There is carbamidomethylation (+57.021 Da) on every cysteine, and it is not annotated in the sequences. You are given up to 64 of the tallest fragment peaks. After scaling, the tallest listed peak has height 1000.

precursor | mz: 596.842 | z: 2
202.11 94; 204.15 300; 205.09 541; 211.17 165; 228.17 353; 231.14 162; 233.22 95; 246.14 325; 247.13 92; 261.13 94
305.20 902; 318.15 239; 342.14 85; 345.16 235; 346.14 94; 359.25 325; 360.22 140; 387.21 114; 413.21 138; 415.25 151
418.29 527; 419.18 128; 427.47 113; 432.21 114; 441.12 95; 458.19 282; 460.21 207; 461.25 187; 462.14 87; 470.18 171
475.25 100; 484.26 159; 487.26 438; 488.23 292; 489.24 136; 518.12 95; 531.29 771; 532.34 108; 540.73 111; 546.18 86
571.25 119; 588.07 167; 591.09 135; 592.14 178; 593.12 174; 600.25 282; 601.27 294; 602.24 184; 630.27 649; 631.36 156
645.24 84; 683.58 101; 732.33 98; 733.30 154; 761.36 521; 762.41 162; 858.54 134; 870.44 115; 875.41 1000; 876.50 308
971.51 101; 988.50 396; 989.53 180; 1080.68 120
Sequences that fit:
- GFLNMVLITGK 0.99
Mods: none; Calculated mass: 1191.6686 Da; Cleavages seen: 8 of 10; From protein: Assimilatory nitrate reductase catalytic subunit (nasC, P42434); Organism: Bacillus subtilis; Order not fixed by the main ion series: G1-F2, G10-K11
Interpreted peaks: 204.15 [y2 +GK], 305.20 [y3 +T], 418.29 [y4 +I], 531.29 [y5 +L], 630.27 [y6 +V], 761.36 [y7 +M], 875.41 [y8 +N], 988.50 [y9 +L], 205.09 [b2 +GF], 318.15 [b3 +L], 432.21 [b4 +N], 415.25 [b4-NH3], 546.18 [b5-NH3], 645.24 [b6-NH3], 870.44 [b8-H2O], 971.51 [b9-H2O or y9-NH3], 588.07 [precursor-H2O²⁺], 419.18 [y4 13C], 532.34 [y5 13C], 631.36 [y6 13C], 762.41 [y7 13C], 876.50 [y8 13C]

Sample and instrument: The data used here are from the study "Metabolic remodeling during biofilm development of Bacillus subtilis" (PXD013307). The sample comes from Bacillus subtilis subsp. subtilis NCIB 3610 = ATCC 6051 = DSM 10. Sample conditions: strain: NCIB 3610; material: pellicle biofilm cells; time: 32 h. The digesting enzyme was trypsin. Fragmentation by HCD. Fragment tolerance: 0.5 m/z.